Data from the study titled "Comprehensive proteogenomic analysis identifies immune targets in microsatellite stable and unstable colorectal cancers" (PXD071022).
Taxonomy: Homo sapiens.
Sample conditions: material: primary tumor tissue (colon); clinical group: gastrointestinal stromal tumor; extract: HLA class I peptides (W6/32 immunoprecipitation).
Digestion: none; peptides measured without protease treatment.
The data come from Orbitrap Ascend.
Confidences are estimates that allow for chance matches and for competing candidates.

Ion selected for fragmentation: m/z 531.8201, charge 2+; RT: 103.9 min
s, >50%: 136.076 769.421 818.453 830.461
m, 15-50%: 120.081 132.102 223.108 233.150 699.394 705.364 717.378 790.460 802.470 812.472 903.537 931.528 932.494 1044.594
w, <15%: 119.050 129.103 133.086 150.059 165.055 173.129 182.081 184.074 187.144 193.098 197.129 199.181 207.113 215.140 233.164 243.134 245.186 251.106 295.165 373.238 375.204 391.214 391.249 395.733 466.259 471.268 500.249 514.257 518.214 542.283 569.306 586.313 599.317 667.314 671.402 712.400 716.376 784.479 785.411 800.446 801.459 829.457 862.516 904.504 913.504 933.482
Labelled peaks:
| m/z | ion |
|---|---|
| 132.10 | y1 |
| 245.19 | y2 |
| 862.52 | y7 |
| 471.27 | b4 |
| 705.36 | b6 |
| 818.45 | b7 |
| 931.53 | b8 |
| 800.45 | b7-H2O |
| 173.13 | a2 |
| 790.46 | a7 |
| 903.54 | a8 |
| 120.08 | immonium F |
Sequences that fit:
  SINRSFLLL: 0.99
Mods: none
Formula: C49H83N13O13
Calculated mass: 1061.6233 Da
Error: +2.2 ppm
Cleavages seen: 5 of 8
Protein match: Ubiquitin carboxyl-terminal hydrolase 34 (USP34, Q70CQ2)
Residues: 1690-1698
Species: Homo sapiens
Measured neutral mass: 1061.626 Da
Order not shown by the fragments: S1-I2, N3-R4, S5-F6